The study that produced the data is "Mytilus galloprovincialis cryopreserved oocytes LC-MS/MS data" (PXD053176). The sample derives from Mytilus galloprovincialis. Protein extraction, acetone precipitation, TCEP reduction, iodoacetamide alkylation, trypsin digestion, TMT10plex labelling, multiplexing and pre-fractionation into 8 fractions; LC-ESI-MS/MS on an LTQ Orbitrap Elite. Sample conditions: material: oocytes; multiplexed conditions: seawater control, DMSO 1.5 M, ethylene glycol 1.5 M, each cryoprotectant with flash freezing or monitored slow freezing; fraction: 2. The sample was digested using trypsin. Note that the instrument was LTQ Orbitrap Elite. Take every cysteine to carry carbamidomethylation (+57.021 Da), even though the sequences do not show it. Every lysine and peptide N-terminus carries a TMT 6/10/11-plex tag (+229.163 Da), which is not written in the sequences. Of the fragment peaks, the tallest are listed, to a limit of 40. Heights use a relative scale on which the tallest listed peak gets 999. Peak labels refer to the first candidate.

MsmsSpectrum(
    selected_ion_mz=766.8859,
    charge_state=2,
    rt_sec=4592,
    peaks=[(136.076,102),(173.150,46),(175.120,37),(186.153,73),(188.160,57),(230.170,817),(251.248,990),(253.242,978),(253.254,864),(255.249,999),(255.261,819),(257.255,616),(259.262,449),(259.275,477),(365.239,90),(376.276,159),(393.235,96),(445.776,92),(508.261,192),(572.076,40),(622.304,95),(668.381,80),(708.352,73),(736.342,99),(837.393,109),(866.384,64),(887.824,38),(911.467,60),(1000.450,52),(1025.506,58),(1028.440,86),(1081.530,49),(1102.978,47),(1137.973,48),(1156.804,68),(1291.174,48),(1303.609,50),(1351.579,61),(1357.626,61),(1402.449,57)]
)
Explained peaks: imm Y = 136.076, tag ion = 230.170, a1 = 365.239, y1 = 376.276, b1 = 393.235, b2 = 508.261, b3 = 622.304, y3 = 668.381, a4 = 708.352, b4 = 736.342, y5 = 911.467, a6 = 1000.450, y6 = 1025.506, b6 = 1028.440
Possible peptides:
1. YDNNEYEK [probable, 90%]
Modifications: only the fixed ones
Theoretical neutral mass: 1531.7560 Da
Precursor mass error: +0.8 ppm
Share of listed intensity explained: 22%
Bonds covered: 7 of 7
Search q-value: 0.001
Protein match: Uncharacterized protein (MGAL_10B022747, A0A8B6CYJ1)
Precursor neutral mass: 1531.757 Da